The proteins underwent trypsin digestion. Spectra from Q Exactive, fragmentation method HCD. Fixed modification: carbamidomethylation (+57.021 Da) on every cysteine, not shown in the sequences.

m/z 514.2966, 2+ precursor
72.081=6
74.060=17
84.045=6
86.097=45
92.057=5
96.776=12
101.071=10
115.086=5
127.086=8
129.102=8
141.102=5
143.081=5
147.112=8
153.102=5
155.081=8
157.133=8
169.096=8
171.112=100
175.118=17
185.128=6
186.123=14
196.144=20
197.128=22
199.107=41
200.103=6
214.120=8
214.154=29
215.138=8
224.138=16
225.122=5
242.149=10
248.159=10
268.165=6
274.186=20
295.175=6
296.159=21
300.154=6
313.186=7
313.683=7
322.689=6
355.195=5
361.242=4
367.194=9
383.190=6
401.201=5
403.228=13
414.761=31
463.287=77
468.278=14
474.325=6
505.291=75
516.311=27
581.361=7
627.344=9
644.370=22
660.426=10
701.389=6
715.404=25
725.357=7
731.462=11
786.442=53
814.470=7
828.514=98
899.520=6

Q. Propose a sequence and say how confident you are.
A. {"QLAAQLEVR": "very high"}

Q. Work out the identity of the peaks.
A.
- V immonium, 72.08
- E-H2O immonium, 84.05
- L/I immonium, 86.10
- a1, 101.07
- internal-AA-CO, 115.09
- internal-AA, 143.08
- internal-LA-CO, 157.13
- y1, 175.12
- internal-LA, 185.13
- internal-AQ, 200.10
- a2, 214.15
- b2-H2O, 224.14
- b2-NH3, 225.12
- b2, 242.15
- y2, 274.19
- b3-H2O, 295.18
- b3-NH3, 296.16
- b3, 313.19
- y5-H2O++, 313.68
- y5++, 322.69
- b4-NH3, 367.19
- y3, 403.23
- precursor-H2O++, 505.29
- y4, 516.31
- y5-NH3, 627.34
- y5, 644.37
- y6, 715.40
- y7, 786.44
- y8, 899.52
Likely co-fragmented peptide: TPPASVLITK, charge 2, m/z 513.81; its peaks: y1 147.11, b2 199.11, y2 248.16, y3 361.24, y4 474.33, y6 660.43, y7 731.46, y8 828.51